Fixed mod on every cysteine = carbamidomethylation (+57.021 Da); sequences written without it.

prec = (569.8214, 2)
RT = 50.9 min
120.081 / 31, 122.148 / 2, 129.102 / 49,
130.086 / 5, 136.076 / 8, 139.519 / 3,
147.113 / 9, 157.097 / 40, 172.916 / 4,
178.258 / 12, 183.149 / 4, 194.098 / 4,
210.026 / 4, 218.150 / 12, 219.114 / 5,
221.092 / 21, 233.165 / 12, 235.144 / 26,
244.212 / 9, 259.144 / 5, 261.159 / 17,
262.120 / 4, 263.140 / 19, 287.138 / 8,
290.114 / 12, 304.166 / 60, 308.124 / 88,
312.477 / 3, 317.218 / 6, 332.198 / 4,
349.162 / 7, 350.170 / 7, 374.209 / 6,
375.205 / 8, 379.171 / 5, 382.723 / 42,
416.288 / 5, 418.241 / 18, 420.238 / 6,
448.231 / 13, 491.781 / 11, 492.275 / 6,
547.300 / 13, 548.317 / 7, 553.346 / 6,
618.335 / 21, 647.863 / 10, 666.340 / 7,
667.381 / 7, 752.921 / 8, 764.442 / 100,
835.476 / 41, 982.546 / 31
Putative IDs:
  [Carbamyl]-IFAPNHVVAK	0.85
  something unlisted	0.15
Modifications: carbamylation on the N-terminus
Calculated monoisotopic mass: 1137.6295 Da
Precursor mass error: -1.1 ppm
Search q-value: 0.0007
Source protein: Large ribosomal subunit protein eL20 (Rpl18a, P62717)
Position in protein: 32-41
Species: Mus musculus
Precursor neutral mass: 1137.628 Da
Marked peaks: 147.113 (y1), 218.150 (y2), 317.218 (y3), 416.288 (y4), 553.346 (y5), 667.381 (y6), 764.442 (y7), 382.723 (y7 2+), 835.476 (y8), 418.241 (y8 2+), 982.546 (y9), 491.781 (y9 2+), 157.097 (b1), 304.166 (b2), 375.205 (b3), 130.086 (y1-NH3), 374.209 (y7-NH3 2+), 129.102 (a1), 219.114 (FA internal), 349.162 (PNH internal), 448.231 (PNHV internal), 547.300 (PNHVV internal), 618.335 (PNHVVA internal), 120.081 (immonium F)

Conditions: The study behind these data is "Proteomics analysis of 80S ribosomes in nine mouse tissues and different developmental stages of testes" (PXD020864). The sample was prepared from Mus musculus. Sample conditions: material: testis; time: adult; extract: 80S ribosome (monosome) proteins. Digest: trypsin. Run on Orbitrap Fusion Lumos, fragmented with HCD.